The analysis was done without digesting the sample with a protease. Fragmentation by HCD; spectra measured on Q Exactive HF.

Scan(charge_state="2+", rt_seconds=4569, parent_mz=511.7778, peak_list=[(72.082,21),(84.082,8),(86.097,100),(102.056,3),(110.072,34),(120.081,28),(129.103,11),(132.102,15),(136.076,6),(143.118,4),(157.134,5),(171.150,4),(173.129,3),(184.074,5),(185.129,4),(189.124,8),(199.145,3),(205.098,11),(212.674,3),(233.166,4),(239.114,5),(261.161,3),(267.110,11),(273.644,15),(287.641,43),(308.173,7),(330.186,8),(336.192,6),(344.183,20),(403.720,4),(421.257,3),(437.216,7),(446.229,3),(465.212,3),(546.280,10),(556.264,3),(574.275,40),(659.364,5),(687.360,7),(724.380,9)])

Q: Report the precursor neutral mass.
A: Computed: 1021.541 Da. Method: (m/z − 1.00728) × 2.

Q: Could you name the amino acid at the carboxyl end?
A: Leucine or isoleucine, L/I.

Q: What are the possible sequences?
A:
#1 HEIGHIFGL - confident

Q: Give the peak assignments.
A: 86.097 -> immonium L/I, 102.056 -> immonium E, 110.072 -> immonium H, 120.081 -> immonium F, 132.102 -> y(1), 189.124 -> y(2), 205.098 -> internal FG, 233.166 -> internal IF-28, 239.114 -> a(2), 261.161 -> internal IF, 267.110 -> b(2), 287.641 -> b(5)^2, 308.173 -> internal IGH, 336.192 -> y(3), 344.183 -> b(6)^2, 421.257 -> internal IGHI, 437.216 -> b(4), 446.229 -> b(8)^2, 546.280 -> a(5), 556.264 -> b(5)-18, 574.275 -> b(5), 659.364 -> a(6), 687.360 -> b(6)

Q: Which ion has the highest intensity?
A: The ion immonium L/I gives the peak at m/z 86.097; it corresponds to the immonium ion of leucine or isoleucine.